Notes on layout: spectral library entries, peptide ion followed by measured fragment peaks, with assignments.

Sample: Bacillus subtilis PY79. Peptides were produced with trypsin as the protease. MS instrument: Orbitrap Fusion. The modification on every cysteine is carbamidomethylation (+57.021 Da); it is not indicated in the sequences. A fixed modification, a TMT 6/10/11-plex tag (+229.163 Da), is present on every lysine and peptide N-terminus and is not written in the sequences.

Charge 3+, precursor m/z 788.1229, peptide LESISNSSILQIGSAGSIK
110.072 | 12
120.081 | 7
136.076 | 3
159.092 | 4
175.120 | 3
176.160 | 4
178.232 | 3
197.129 | 3
202.083 | 4 <internal SN>
230.171 | 33 <whole tag>
242.151 | 9 <internal LQ>
248.181 | 27
259.267 | 100
271.105 | 4
315.260 | 4 <a1>
323.099 | 3
343.255 | 4 <b1>
365.745 | 5
371.222 | 3
376.277 | 38 <y1>
377.240 | 5
379.743 | 3
401.272 | 8
420.282 | 14
472.298 | 7 <b2>
489.361 | 13 <y2>
513.359 | 3
514.357 | 17
559.330 | 19 <b3>
576.394 | 13 <y3>
615.404 | 3 <y4-H2O>
633.415 | 39 <y4>
644.419 | 6 <a4>
654.403 | 3 <b4-H2O>
672.415 | 34 <b4>
704.452 | 14 <y5>
741.439 | 10 <b5-H2O>
758.477 | 11
759.447 | 22 <b5>
791.484 | 15 <y6>
830.495 | 7 <y7-H2O>
848.506 | 48 <y7>
855.474 | 10 <b6-H2O>
873.490 | 14 <b6>
877.553 | 3
905.546 | 13
932.526 | 3 <a7>
935.554 | 5
942.512 | 21 <b7-H2O>
960.522 | 20 <b7>
961.590 | 17 <y8>
993.522 | 5
1004.614 | 4
1011.534 | 29
1012.524 | 4
1019.558 | 7 <a8>
1029.543 | 75 <b8-H2O>
1047.553 | 50 <b8>
1089.646 | 5 <y9>
1132.640 | 6 <a9>
1142.626 | 20 <b9-H2O>
1160.637 | 24 <b9>
1235.676 | 6
1273.720 | 13 <b10>
Confidence: confident, 99%

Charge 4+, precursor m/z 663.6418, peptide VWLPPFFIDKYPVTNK
120.081 | 18 <F immonium>
123.042 | 3
136.076 | 5 <Y immonium>
169.134 | 4
178.232 | 10
217.134 | 3 <internal PF-CO>
230.171 | 35 <whole tag>
245.129 | 3 <internal PF>
248.181 | 35
259.273 | 56
301.245 | 4 <a1>
313.245 | 3
329.239 | 14 <b1>
330.271 | 3
342.183 | 2 <internal PPF>
376.277 | 13 <y1>
405.359 | 2
473.293 | 7 <y2-NH3>
473.331 | 7
487.325 | 3 <a2>
490.321 | 9 <y2>
493.334 | 2
501.289 | 3
515.320 | 37 <b2>
586.378 | 6 <internal IDK>
591.369 | 28 <y3>
600.409 | 14 <a3>
608.362 | 4
628.178 | 2
628.404 | 100 <b3>
636.358 | 5 <internal DKY>
690.438 | 7 <y4>
717.365 | 2 <internal PPFFID>
721.446 | 3
725.457 | 13 <b4>
733.447 | 5 <internal FIDK>
787.490 | 35 <y5>
868.515 | 4
871.499 | 2
941.584 | 4 <a6>
950.554 | 5 <y6>
969.579 | 14 <b6>
977.564 | 4 <internal PFFIDK>
1073.604 | 9
1116.651 | 3 <b7>
1140.640 | 3
1186.688 | 6
1299.772 | 8
1307.813 | 21 <y7>
1422.840 | 17 <y8>
1427.832 | 8
1535.925 | 15 <y9>
1539.938 | 5
1682.995 | 18 <y10>
1702.021 | 6 <b10>
1740.991 | 5
1830.064 | 7 <y11>
1837.095 | 3
1925.073 | 10
1927.114 | 14 <y12>
1982.093 | 4
2008.111 | 10
2026.124 | 27
2045.135 | 12
Confidence: confident, 99%

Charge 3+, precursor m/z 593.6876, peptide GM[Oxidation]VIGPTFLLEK
110.072 | 16
120.081 | 38 <F immonium>
136.076 | 5
155.082 | 3 <internal GP>
159.092 | 8
175.119 | 4
176.160 | 4
178.231 | 7
181.098 | 5
183.150 | 10
188.160 | 4
199.181 | 3
230.171 | 38 <whole tag>
233.166 | 3
238.119 | 17 <internal GPT-H2O>
248.181 | 38
253.155 | 7
256.130 | 4 <internal GPT>
259.268 | 100
341.219 | 4
370.230 | 3 <b2-CH4SO>
376.277 | 58 <y1>
377.240 | 3
434.229 | 10 <b2>
469.299 | 8 <b3-CH4SO>
487.309 | 9 <y2-H2O>
489.361 | 4
505.319 | 63 <y2>
517.320 | 4
533.297 | 24 <b3>
554.389 | 3
562.357 | 3
582.383 | 14 <b4-CH4SO>
600.385 | 3
604.389 | 3
618.404 | 62 <y3>
630.404 | 5
639.405 | 13 <b5-CH4SO>
646.382 | 47 <b4>
650.395 | 3
703.403 | 41 <b5>
731.489 | 18 <y4>
770.397 | 3
771.397 | 6
809.510 | 4
819.494 | 11
828.485 | 4
837.506 | 8 <b7-CH4SO>
857.481 | 4
878.556 | 5 <y5>
883.493 | 32 <b7-H2O>
901.503 | 23 <b7>
911.456 | 3
956.579 | 6
966.564 | 3
984.574 | 5 <b8-CH4SO>
1002.569 | 5
1020.577 | 6 <a8>
1030.557 | 3 <b8-H2O>
1048.572 | 15 <b8>
1133.676 | 3 <y8>
1185.653 | 7
1239.747 | 13
1568.905 | 9
Confidence: confident, 99%

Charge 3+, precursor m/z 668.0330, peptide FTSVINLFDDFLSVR
120.081 | 26 <F immonium>
123.081 | 4
133.086 | 3
175.120 | 17 <y1>
178.236 | 3
200.140 | 8 <internal IN-CO>
228.135 | 9 <internal IN>
230.171 | 10 <whole tag>
248.182 | 31
257.162 | 4 <y2-NH3>
259.273 | 35
263.104 | 4 <internal FD>
300.159 | 6
315.178 | 5
329.240 | 3
344.195 | 5 <y3-NH3>
361.221 | 11 <y3>
365.219 | 4
377.241 | 8 <b1>
378.131 | 13 <internal FDD>
416.263 | 4
428.309 | 9
474.305 | 10 <y4>
478.289 | 13 <b2>
497.205 | 3
502.805 | 3
537.326 | 6 <a3>
541.393 | 18
545.308 | 3
547.310 | 19 <b3-H2O>
565.321 | 64 <b3>
616.344 | 9
618.383 | 4
621.375 | 46 <y5>
636.395 | 28 <a4>
646.379 | 20 <b4-H2O>
664.389 | 100 <b4>
688.463 | 10
729.429 | 5
736.402 | 36 <y6>
745.484 | 29
749.479 | 3 <a5>
777.474 | 48 <b5>
786.450 | 31
816.521 | 13
833.418 | 4 <y7-H2O>
851.429 | 50 <y7>
863.523 | 6 <a6>
873.541 | 7
891.517 | 58 <b6>
899.535 | 4
956.560 | 22
974.591 | 5
980.485 | 5 <y8-H2O>
998.498 | 61 <y8>
999.624 | 6
1004.601 | 6 <b7>
1027.598 | 9
1084.641 | 3
1102.647 | 6
1111.582 | 12 <y9>
1121.564 | 3
1208.599 | 5 <y10-NH3>
1225.624 | 13 <y10>
Confidence: confident, 99%